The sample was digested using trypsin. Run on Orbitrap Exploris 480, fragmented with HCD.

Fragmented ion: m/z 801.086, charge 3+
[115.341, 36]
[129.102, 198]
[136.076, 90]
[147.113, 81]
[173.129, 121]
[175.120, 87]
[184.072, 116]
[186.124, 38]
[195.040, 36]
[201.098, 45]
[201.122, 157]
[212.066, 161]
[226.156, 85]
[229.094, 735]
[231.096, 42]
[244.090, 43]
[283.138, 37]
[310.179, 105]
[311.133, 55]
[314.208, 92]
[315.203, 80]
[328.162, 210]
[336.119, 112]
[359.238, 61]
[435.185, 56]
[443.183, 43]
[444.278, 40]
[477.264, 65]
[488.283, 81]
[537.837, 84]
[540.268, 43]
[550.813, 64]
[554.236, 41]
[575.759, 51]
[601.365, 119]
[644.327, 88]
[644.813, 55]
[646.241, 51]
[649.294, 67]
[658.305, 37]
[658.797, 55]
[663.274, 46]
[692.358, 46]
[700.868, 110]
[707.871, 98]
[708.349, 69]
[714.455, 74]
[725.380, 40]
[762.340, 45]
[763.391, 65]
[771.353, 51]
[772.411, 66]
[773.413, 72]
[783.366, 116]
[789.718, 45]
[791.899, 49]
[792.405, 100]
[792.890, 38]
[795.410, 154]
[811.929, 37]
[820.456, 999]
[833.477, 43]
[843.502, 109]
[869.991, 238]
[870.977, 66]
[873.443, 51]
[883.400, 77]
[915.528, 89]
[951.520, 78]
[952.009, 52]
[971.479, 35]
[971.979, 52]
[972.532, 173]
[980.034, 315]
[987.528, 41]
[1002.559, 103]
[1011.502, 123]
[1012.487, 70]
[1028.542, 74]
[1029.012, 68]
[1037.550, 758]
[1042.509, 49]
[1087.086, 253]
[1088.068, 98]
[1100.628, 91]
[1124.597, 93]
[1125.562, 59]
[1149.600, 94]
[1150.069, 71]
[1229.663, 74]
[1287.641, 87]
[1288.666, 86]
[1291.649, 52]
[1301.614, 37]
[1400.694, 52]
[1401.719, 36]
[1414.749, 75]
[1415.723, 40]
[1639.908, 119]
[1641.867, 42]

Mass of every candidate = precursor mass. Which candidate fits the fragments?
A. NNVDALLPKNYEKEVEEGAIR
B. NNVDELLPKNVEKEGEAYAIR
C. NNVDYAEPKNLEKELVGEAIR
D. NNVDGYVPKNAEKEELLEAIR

The peptide is NNVDGYVPKNAEKEELLEAIR (D). Matches among the b and y ions: 9 for A, 10 for B, 9 for C and 25 for D.

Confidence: 99%
Fragment ions: 820.456 = y14^2 | 1037.550 = y18^2 | 229.094 = b2 | 980.034 = y17^2 | 1087.086 = y19^2 | 869.991 = y15^2 | 328.162 = b3 | 972.532 = y8 | 212.066 = b2-NH3 | 795.410 = precursor-NH3^3 | 601.365 = y5 | 1639.908 = y14 | 336.119 = internal-DGY | 843.502 = y7 | 707.871 = y12^2 | 1100.628 = y9 | 136.076 = imm. Y | 175.120 = y1 | 226.156 = internal-PK | 488.283 = y4 | 951.520 = y16^2 | 1414.749 = y12 | 1028.542 = y18-H2O^2 | 714.455 = y6 | 1229.663 = y10 | 1029.012 = y18-NH3^2 | 550.813 = y9^2 | 359.238 = y3 | 435.185 = internal-VDGY | 311.133 = b3-NH3 | 646.241 = b6-NH3 | 771.353 = b14-NH3^2 | 663.274 = b6 | 201.098 = a2 | 762.340 = b7 | 443.183 = b4 | 811.929 = y14-NH3^2 | 1301.614 = b12